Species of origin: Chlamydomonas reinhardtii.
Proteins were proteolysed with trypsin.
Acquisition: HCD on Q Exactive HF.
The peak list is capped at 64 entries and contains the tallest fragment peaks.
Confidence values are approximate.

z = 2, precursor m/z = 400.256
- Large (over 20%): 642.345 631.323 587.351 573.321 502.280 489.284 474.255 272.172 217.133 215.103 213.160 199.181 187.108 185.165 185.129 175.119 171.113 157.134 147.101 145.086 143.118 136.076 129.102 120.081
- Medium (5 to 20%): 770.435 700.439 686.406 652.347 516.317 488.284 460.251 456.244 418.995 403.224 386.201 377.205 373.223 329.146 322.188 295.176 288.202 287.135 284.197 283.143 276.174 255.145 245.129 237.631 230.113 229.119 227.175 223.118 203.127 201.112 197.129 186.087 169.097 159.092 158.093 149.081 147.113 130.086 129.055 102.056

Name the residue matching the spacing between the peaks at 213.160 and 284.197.
The gap equals 71.037 and corresponds to alanine (A), which has a residue mass of 71.037.

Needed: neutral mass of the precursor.
It comes to 798.497 Da, via (m/z − 1.00728) × 2.

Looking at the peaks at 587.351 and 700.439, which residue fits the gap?
The spacing comes out at 113.088. That corresponds to leucine or isoleucine (L/I), residue mass 113.084.

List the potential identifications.
VIAIVER
Reliability: 98%

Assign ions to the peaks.
Imm-E = 102.056, y(1)-NH3 = 158.093, y(1) = 175.119, a(2) = 185.165, b(2) = 213.160, b(3) = 284.197, y(2)-NH3 = 287.135, y(3)-NH3 = 386.201, y(4) = 516.317, y(5) = 587.351, y(6) = 700.439